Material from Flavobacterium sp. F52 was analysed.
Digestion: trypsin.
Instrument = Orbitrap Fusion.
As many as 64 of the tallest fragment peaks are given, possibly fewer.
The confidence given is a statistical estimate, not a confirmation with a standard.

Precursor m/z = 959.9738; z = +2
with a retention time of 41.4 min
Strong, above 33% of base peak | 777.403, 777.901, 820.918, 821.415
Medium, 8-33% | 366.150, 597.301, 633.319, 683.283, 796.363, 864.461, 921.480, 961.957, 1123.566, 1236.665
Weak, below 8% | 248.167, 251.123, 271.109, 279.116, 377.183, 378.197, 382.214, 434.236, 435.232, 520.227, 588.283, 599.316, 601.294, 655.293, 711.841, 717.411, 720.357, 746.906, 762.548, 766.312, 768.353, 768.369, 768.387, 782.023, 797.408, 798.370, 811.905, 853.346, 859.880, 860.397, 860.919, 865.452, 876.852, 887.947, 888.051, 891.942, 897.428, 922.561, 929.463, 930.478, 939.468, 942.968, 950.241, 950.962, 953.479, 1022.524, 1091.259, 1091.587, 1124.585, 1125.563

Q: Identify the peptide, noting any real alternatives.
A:
1. FMSPGYLTTGPGIYWTK	0.99

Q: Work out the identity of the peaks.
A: 251.123 = a(2) | 279.116 = b(2) | 366.150 = b(3) | 434.236 = y(3) | 520.227 = b(5) | 597.301 = y(4) | 633.319 = int. PGYLTT | 655.293 = a(6) | 683.283 = b(6) | 720.357 = y(13)-NH3²⁺ | 768.369 = a(7) | 768.387 = y(14)-H2O²⁺ | 777.403 = y(14)²⁺ | 777.901 = y(14)²⁺ M+1 | 796.363 = b(7) | 811.905 = y(15)-H2O²⁺ | 820.918 = y(15)²⁺ | 821.415 = y(15)²⁺ M+1 | 864.461 = y(7) | 897.428 = b(8) | 921.480 = y(8) | 950.962 = prec-H2O²⁺ | 1022.524 = y(9) | 1123.566 = y(10) | 1236.665 = y(11)

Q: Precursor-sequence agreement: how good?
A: Compared with the calculated m/z (959.9740), the error amounts to -0.2 ppm.

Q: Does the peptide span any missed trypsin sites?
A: Missed sites: 0.

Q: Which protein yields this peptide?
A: DUF3078 domain containing protein (BB050_01429, A0AAC9CYR5, Flavobacterium anhuiense), residues 165 to 181.